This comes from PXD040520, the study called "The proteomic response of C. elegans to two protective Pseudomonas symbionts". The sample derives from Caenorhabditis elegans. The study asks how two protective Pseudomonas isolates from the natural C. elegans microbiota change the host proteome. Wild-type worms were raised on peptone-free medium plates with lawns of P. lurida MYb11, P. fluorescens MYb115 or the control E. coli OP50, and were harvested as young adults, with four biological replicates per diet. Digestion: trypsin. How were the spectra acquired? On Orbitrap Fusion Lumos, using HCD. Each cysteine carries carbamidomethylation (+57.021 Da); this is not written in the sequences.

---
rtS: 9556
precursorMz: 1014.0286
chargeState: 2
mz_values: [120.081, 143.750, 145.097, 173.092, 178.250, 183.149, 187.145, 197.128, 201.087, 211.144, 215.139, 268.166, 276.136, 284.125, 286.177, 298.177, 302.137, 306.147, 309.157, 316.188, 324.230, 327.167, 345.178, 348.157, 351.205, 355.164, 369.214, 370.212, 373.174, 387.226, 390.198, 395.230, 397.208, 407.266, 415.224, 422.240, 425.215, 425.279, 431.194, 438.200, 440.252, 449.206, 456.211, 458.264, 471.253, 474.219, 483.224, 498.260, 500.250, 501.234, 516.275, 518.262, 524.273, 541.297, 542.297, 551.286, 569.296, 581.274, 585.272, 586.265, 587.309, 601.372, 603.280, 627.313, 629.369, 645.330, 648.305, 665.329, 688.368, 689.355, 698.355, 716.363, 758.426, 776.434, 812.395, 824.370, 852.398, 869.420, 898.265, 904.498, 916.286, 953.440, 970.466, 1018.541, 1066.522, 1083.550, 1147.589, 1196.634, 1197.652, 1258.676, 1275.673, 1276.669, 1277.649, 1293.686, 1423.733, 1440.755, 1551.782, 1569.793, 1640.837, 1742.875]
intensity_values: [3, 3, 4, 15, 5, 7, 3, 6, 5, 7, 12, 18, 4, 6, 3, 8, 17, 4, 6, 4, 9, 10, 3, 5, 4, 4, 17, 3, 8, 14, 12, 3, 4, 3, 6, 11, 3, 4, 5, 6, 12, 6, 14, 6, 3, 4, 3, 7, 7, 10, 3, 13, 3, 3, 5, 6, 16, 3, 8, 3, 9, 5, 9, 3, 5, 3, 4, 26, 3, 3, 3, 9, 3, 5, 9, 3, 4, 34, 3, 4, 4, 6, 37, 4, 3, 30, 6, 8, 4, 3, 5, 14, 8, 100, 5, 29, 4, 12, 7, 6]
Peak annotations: 390.20 (y3 +NEK) | 518.26 (y4 +Q) | 665.33 (y5 +F) | 812.40 (y6 +F) | 869.42 (y7 +G) | 970.47 (y8 +T) | 1083.55 (y9 +L) | 1196.63 (y10 +I) | 1293.69 (y11 +P) | 1440.76 (y12 +F) | 1569.79 (y13 +E) | 1640.84 (y14 +A) | 173.09 (b2 +AT) | 286.18 (b3 +I) | 387.23 (b4 +T) | 458.26 (b5 +A) | 587.31 (b6 +E) | 373.17 (y3-NH3) | 500.25 (y4-H2O) | 501.23 (y4-NH3) | 648.31 (y5-NH3) | 852.40 (y7-NH3) | 953.44 (y8-NH3) | 1066.52 (y9-NH3) | 1275.67 (y11-H2O) | 1276.67 (y11-NH3) | 1423.73 (y12-NH3) | 1551.78 (y13-H2O) | 268.17 (b3-H2O) | 369.21 (b4-H2O) | 440.25 (b5-H2O) | 569.30 (b6-H2O) | 716.36 (b7-H2O) | 1197.65 (b12-H2O) | 145.10 (a2) | 183.15 (PI-CO internal) | 187.15 (TI-CO internal) | 197.13 (TI-H2O internal) | 201.09 (AE internal) | 211.14 (PI internal) | 215.14 (TI internal) | 276.14 (FQ internal) | 284.13 (TAE-H2O internal) | 298.18 (TIT-H2O internal) | 302.14 (TAE internal) | 306.15 (TGF internal) | 316.19 (TIT internal) | 324.23 (PIL internal) | 348.16 (AEF internal) | 425.28 (PILT internal) | 449.21 (TAEF internal) | 629.37 (PILTGF internal) | 120.08 (Imm-F)
Match: ATITAEFPILTGFFQNEK (prob. 99%)
PTMs: none
Chemical formula: C95H143N21O28
Mass error: +0.7 ppm
Bonds covered: 14 of 17
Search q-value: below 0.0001
Organism: Caenorhabditis elegans
Precursor neutral mass: 2026.043 Da
Order not fixed by the main ion series: A1-T2, N16-K18